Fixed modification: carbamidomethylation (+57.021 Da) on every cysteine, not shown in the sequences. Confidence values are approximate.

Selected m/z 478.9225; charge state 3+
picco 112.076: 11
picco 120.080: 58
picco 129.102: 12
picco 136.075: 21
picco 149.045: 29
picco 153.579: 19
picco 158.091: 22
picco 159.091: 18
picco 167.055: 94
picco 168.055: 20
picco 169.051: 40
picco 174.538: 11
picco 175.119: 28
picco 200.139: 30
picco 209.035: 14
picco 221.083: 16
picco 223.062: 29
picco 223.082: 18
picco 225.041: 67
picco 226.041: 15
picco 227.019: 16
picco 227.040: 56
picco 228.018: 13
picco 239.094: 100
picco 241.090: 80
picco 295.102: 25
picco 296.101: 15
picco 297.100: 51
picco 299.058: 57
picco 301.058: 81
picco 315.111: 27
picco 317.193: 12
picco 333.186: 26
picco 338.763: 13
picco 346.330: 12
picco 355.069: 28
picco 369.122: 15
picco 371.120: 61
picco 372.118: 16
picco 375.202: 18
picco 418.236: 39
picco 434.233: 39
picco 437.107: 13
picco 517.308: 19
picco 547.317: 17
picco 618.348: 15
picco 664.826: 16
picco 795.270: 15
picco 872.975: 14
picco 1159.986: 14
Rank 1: NLFEAELALTGTR (confident, 99%)
PTMs: none; Mass error: -4.0 ppm; Explained intensity: 17%; Bonds covered: 6 of 12; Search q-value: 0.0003; Taxon: Nitrospira moscoviensis; Order not shown by the fragments: N1-F3, E4-L7, G11-T12
Peak assignments:
| m/z | ion |
|---|---|
| 120.080 | immonium F |
| 158.091 | y1-NH3 |
| 175.119 | y1 |
| 200.139 | a2 |
| 333.186 | y3 |
| 375.202 | b3 |
| 434.233 | y4 |
| 547.317 | y5 |
| 618.348 | y6 |

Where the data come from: Taxon: Nitrospira moscoviensis. Sample conditions: run type: fraction series; strain: M-1; genome: NZ_CP011801.1; material: cells; medium: NOB mineral salts medium with nitrite; setting: membrane bioreactor, steady state; extract: soluble protein fraction, high pH reversed-phase fractionated; fraction: high pH fraction 8. enzyme=trypsin. Instrument of acquisition: Q Exactive.